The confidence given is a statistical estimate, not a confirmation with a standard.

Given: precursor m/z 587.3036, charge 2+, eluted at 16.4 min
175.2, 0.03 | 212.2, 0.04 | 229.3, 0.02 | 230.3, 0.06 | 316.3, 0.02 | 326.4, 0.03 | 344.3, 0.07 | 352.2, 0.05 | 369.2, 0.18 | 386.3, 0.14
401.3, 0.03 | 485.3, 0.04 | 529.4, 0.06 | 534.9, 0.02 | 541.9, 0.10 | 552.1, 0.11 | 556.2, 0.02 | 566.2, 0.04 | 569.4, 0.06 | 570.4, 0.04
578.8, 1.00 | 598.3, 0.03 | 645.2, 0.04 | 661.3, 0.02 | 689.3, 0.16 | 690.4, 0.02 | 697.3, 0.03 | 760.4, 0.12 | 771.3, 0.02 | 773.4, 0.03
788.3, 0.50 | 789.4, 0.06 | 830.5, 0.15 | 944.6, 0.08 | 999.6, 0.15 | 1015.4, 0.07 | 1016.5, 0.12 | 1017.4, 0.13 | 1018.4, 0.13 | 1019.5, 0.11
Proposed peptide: [TMT6plex]-NGQC[Carbamidomethyl]VPNR, firm
Calculated mass: 1172.5923 Da
Matched intensity: 43%
Bonds covered: 6 of 7
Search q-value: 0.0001
Species: Mus musculus
Measured neutral mass: 1172.593 Da
Residues the ladder does not order: P6-N7
Peak identities:
175.2 y1
386.3 y3
485.3 y4
645.2 y5
773.4 y6
830.5 y7
344.3 b1
401.3 b2
529.4 b3
689.3 b4
788.3 b5
999.6 b7
369.2 y3-NH3
316.3 a1
760.4 a5
690.4 b4 iso1
789.4 b5 iso1

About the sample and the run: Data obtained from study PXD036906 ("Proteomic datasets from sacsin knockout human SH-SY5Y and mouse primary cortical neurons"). The origin of the sample is Mus musculus. The peptides result from digestion with trypsin. Fragmentation method: CID. MS2 resolution: low (0.5 m/z tolerance).